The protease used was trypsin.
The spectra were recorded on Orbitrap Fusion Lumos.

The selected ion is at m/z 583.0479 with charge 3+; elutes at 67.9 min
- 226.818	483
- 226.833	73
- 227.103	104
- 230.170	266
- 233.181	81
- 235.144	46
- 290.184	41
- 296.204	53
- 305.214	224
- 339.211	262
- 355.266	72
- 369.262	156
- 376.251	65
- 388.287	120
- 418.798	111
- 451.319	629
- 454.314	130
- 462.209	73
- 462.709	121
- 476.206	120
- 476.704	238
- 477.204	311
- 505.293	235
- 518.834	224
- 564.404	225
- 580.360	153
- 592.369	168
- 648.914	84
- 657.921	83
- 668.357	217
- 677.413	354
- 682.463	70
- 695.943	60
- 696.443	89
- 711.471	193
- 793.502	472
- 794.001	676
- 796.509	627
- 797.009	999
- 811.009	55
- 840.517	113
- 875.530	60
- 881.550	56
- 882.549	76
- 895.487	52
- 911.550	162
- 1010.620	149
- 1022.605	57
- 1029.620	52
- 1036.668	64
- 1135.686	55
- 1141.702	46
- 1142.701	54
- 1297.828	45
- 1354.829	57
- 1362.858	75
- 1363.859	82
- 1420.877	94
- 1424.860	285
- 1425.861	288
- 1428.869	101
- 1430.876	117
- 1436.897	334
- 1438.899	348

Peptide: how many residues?
7 residues long.

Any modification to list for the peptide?
Yes, this peptide carries a TMTpro tag on the N-terminus, a TMTpro tag on K1 and a TMTpro tag on K7.

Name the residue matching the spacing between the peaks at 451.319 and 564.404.
The distance between the peaks is 113.085, which fits the residue mass of leucine or isoleucine (L/I), 113.084.

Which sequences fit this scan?
[TMTpro]-K[TMTpro]VAEFLK[TMTpro] [99%]

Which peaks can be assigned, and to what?
305.21 → cleaved tag
369.26 → b_1 2+
418.80 → b_2 2+
451.32 → y_1
454.31 → b_3 2+
518.83 → b_4 2+
564.40 → y_2
592.37 → b_5 2+
648.91 → b_6 2+
711.47 → y_3
840.52 → y_4
911.55 → y_5
1010.62 → y_6
1036.67 → b_4